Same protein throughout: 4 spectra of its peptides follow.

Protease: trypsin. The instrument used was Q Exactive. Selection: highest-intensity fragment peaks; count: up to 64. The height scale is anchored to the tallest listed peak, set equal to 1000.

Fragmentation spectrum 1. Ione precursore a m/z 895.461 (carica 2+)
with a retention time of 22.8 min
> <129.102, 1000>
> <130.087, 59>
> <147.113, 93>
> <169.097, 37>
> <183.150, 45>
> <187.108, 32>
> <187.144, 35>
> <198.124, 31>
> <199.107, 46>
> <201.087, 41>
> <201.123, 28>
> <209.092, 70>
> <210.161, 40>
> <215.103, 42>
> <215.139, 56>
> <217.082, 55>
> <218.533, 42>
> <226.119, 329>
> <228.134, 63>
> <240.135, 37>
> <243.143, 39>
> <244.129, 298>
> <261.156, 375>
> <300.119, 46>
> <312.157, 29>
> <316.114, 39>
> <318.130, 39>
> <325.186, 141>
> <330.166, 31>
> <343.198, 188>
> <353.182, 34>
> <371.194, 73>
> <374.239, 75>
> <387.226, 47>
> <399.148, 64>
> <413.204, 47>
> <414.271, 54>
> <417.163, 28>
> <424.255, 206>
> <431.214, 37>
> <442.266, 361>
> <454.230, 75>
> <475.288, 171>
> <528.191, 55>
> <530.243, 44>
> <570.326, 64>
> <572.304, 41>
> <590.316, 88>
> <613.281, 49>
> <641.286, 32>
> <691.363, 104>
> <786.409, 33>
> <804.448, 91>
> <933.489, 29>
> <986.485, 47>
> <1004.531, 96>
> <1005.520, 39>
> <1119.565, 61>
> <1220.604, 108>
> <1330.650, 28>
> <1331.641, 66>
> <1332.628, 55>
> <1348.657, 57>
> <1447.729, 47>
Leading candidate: VDKVQTDAELTDTINK
Probability correct: 0.99
Ion assignments: {"129.102": "y1-H2O", "130.087": "y1-NH3", "147.113": "y1", "187.108": "a2", "187.144": "LT-CO internal", "201.087": "AE internal", "215.103": "b2", "215.139": "LT internal", "217.082": "TD internal", "228.134": "VQ internal", "243.143": "y2-H2O", "244.129": "y2-NH3", "261.156": "y2", "300.119": "TDT-H2O internal", "312.157": "LTD-H2O internal", "316.114": "DAE internal", "318.130": "TDT internal", "325.186": "b3-H2O", "330.166": "LTD internal", "343.198": "b3", "374.239": "y3", "414.271": "a4", "417.163": "TDAE internal", "424.255": "b4-H2O", "431.214": "LTDT internal", "442.266": "b4", "475.288": "y4", "570.326": "b5", "572.304": "y5-H2O", "590.316": "y5", "691.363": "y6", "786.409": "b7", "804.448": "y7", "933.489": "y8", "986.485": "b9", "1004.531": "y9", "1119.565": "y10", "1220.604": "y11", "1330.650": "y12-H2O", "1331.641": "y12-NH3", "1348.657": "y12", "1447.729": "y13"}

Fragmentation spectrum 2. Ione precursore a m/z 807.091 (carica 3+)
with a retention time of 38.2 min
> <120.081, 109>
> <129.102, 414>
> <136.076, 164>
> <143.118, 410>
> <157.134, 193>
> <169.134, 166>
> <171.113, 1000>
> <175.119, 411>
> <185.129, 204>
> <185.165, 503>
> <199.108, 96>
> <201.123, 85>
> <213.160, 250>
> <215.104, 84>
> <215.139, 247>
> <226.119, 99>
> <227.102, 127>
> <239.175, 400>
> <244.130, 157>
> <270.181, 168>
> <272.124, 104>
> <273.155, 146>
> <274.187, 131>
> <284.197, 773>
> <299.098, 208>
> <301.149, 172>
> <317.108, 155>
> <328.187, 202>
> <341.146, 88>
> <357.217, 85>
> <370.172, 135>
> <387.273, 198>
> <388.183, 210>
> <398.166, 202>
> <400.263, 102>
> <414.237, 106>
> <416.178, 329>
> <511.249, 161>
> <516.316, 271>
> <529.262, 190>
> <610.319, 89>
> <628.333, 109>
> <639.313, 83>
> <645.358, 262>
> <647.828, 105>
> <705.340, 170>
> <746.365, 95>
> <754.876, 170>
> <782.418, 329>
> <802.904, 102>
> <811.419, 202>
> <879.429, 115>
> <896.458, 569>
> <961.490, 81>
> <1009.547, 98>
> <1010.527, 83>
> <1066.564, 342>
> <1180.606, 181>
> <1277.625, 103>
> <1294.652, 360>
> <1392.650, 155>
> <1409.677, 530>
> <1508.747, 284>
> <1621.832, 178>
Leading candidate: VAIVDGSGVLVDNNGINHEELVR
Probability correct: 0.99
Ion assignments: {"143.118": "a2", "157.134": "AI-CO internal", "171.113": "b2", "175.119": "y1", "185.129": "AI internal", "185.165": "IV-CO internal", "213.160": "IV internal", "215.104": "VD internal", "226.119": "SGV-H2O internal", "244.130": "SGV internal", "270.181": "GVL internal", "272.124": "VDG internal", "274.187": "y2", "284.197": "b3", "301.149": "GSGV internal", "317.108": "DGSG internal", "328.187": "IVD internal", "387.273": "y3", "516.316": "y4", "628.333": "y5-NH3", "639.313": "y11-NH3 2+", "645.358": "y5", "647.828": "y11 2+", "705.340": "y12 2+", "746.365": "y13-NH3 2+", "754.876": "y13 2+", "782.418": "y6", "802.904": "y14-NH3 2+", "811.419": "y14 2+", "879.429": "y7-NH3", "896.458": "y7", "961.490": "y18 2+", "1009.547": "y8", "1066.564": "y9", "1180.606": "y10", "1277.625": "y11-NH3", "1294.652": "y11", "1392.650": "y12-NH3", "1409.677": "y12", "1508.747": "y13", "1621.832": "y14"}

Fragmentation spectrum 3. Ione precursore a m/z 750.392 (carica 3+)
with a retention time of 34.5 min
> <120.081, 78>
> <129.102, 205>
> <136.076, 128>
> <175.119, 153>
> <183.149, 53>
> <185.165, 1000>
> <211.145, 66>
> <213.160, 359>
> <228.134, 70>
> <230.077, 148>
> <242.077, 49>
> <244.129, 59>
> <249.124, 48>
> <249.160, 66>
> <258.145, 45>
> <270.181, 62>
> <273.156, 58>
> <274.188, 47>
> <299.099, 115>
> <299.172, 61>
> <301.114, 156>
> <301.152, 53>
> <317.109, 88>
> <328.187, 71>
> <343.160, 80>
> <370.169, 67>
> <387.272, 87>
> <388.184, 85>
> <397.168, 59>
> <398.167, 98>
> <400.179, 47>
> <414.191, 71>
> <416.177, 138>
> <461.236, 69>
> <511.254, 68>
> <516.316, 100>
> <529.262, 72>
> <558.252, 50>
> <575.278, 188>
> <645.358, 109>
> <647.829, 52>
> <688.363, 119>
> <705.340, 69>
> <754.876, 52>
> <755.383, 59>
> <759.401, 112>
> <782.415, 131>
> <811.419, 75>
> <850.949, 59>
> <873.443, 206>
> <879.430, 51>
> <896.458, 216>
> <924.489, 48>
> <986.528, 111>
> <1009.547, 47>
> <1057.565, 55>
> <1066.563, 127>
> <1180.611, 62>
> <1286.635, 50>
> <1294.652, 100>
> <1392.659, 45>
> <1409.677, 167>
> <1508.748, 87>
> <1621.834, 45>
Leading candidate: IVDGSGVLVDNNGINHEELVR
Probability correct: 0.99
Ion assignments: {"175.119": "y1", "185.165": "a2", "213.160": "b2", "228.134": "IN internal", "230.077": "DN internal", "244.129": "SGV internal", "270.181": "GVL internal", "274.188": "y2", "301.152": "GSGV internal", "317.109": "DGSG internal", "328.187": "b3", "387.272": "y3", "511.254": "b6-H2O", "516.316": "y4", "529.262": "b6", "645.358": "y5", "647.829": "y11 2+", "705.340": "y12 2+", "754.876": "y13 2+", "755.383": "y13 2+ isotope", "782.415": "y6", "811.419": "y14 2+", "879.430": "y7-NH3", "896.458": "y7", "1009.547": "y8", "1066.563": "y9", "1180.611": "y10", "1294.652": "y11", "1392.659": "y12-NH3", "1409.677": "y12", "1508.748": "y13", "1621.834": "y14"}

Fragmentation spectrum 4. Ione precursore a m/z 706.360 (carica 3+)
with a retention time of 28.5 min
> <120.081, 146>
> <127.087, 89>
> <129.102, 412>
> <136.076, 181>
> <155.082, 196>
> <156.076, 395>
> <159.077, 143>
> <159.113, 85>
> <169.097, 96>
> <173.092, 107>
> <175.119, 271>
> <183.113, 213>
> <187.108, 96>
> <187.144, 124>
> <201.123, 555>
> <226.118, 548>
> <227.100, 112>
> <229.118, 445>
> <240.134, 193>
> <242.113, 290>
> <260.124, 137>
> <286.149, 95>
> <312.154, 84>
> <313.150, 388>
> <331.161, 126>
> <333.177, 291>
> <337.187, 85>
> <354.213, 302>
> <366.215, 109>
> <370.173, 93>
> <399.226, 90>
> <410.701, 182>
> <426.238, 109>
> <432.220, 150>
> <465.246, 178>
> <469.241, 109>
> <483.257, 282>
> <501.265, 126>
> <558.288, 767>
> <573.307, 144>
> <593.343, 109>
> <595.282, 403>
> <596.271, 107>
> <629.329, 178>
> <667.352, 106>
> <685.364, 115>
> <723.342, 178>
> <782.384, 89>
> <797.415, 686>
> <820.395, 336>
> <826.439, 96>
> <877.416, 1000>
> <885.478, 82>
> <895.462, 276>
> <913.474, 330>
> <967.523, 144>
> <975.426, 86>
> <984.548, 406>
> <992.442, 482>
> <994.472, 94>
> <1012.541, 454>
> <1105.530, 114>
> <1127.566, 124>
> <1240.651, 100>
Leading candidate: IDTSRPGVSVIDGPQYEQR
Probability correct: 0.99
Ion assignments: {"127.087": "PG-CO internal", "136.076": "imm. Y", "155.082": "PG internal", "159.113": "VS-CO internal", "169.097": "VS-H2O internal", "175.119": "y1", "187.108": "VS internal", "201.123": "a2", "226.118": "PQ internal", "229.118": "b2", "286.149": "y2-NH3", "312.154": "b3-H2O", "410.701": "y6 2+", "432.220": "y3", "595.282": "y4", "723.342": "y5", "820.395": "y6", "826.439": "b8", "877.416": "y7", "885.478": "a9", "895.462": "b9-H2O", "913.474": "b9", "984.548": "a10", "992.442": "y8", "1012.541": "b10", "1105.530": "y9", "1240.651": "b12"}

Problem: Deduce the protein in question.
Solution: NAD-specific glutamate dehydrogenase (AA0117_g5163, A0A177DJR7, Alternaria alternata).

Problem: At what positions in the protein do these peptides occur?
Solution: IDTSRPGVSVIDGPQYEQR (153-171), VDKVQTDAELTDTINK (471-486), VAIVDGSGVLVDNNGINHEELVR (752-774), IVDGSGVLVDNNGINHEELVR (754-774).

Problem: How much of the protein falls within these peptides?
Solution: Coverage = 58/1065 residues = 5%.